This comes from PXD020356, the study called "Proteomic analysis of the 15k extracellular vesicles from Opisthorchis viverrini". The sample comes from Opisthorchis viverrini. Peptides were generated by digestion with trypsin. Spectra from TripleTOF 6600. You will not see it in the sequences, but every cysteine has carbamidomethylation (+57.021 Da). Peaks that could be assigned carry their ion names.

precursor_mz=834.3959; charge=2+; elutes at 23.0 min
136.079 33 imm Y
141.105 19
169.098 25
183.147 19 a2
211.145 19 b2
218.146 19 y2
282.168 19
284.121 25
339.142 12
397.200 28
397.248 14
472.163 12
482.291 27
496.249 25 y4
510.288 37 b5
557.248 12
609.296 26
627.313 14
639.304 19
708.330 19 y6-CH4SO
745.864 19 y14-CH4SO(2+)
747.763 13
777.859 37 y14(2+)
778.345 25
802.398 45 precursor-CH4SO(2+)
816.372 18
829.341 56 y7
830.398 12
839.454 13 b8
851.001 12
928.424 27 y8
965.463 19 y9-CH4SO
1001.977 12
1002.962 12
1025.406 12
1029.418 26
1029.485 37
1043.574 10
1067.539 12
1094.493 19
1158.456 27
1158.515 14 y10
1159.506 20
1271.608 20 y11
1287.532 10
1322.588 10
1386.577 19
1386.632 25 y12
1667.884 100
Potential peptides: {"IPADIETVGM(ox)EDYAK": 0.99}
PTMs: oxidation on M10; Calculated mass: 1666.7760 Da; Precursor error: +0.7 ppm; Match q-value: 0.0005; Residues the ladder does not order: E6-T7, G9-E11, D12-Y13, A14-K15